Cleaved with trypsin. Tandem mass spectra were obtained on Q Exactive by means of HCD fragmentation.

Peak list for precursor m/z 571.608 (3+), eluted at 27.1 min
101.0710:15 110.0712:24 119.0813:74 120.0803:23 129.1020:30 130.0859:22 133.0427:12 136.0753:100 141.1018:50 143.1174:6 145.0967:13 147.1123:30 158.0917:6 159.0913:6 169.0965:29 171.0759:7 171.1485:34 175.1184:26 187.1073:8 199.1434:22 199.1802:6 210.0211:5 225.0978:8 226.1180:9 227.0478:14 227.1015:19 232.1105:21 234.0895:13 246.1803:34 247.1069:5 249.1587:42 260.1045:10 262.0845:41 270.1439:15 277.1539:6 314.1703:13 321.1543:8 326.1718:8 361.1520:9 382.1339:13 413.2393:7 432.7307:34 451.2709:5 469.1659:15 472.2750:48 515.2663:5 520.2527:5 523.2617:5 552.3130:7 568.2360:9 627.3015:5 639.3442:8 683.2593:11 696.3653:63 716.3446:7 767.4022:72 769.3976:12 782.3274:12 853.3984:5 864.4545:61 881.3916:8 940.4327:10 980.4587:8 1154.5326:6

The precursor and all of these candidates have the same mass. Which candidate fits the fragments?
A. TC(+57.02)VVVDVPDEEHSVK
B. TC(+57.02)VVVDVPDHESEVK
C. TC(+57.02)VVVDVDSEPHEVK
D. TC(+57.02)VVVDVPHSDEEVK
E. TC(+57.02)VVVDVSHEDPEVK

Option: E; peptide: TC(+57.02)VVVDVSHEDPEVK. The number of matched b and y ions is 8 for A, 8 for B, 8 for C, 8 for D and 11 for E.

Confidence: 99%
Assignments: 472.2750 y(4) | 262.0845 b(2) | 246.1803 y(2) | 129.1020 y(1)-H2O | 147.1123 y(1) | 110.0712 imm. H | 130.0859 y(1)-NH3 | 469.1659 internal SHED | 382.1339 internal HED | 234.0895 a(2) | 314.1703 internal VVD | 133.0427 imm. C(cam) | 940.4327 y(8) | 361.1520 b(3) | 326.1718 internal PEV | 716.3446 y(6) | 413.2393 internal VVVD | 1154.5326 y(10) | 853.3984 y(7) | 627.3015 y(11)++ | 520.2527 y(9)++